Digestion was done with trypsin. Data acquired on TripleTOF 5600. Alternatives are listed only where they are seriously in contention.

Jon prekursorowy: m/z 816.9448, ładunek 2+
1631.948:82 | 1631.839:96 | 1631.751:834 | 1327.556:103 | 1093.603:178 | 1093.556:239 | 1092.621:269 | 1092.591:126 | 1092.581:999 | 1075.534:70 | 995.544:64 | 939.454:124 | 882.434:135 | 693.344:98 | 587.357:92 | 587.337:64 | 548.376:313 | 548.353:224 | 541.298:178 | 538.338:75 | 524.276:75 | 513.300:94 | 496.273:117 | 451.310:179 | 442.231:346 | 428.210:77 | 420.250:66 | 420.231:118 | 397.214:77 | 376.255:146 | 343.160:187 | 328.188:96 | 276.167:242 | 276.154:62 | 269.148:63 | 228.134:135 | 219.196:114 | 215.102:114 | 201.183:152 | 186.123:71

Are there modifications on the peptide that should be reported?
Yes. Present: an iTRAQ 8-plex tag on K12.

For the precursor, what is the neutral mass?
Evaluating 2 × (m/z − 1.00728) gives 1631.875 Da.

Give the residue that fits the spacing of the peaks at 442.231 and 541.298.
The separation is 99.067, consistent with valine (V) at residue mass 99.068.

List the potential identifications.
VDLNVPLDDNSK[iTRAQ8plex] [99%]

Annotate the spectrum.
451.310 y1 +K[iTRAQ8plex] | 882.434 y5 | 995.544 y6 +L | 1092.581 y7 +P | 215.102 b2 +VD | 328.188 b3 +L | 442.231 b4 +N | 541.298 b5 +V | 524.276 b5-NH3 | 513.300 a5 | 343.160 int. DLN

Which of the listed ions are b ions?
b2, b3, b4 and b5.

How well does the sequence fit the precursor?
+4.7 ppm, based on a calculated m/z of 816.9409.

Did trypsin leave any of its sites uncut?
No site was missed.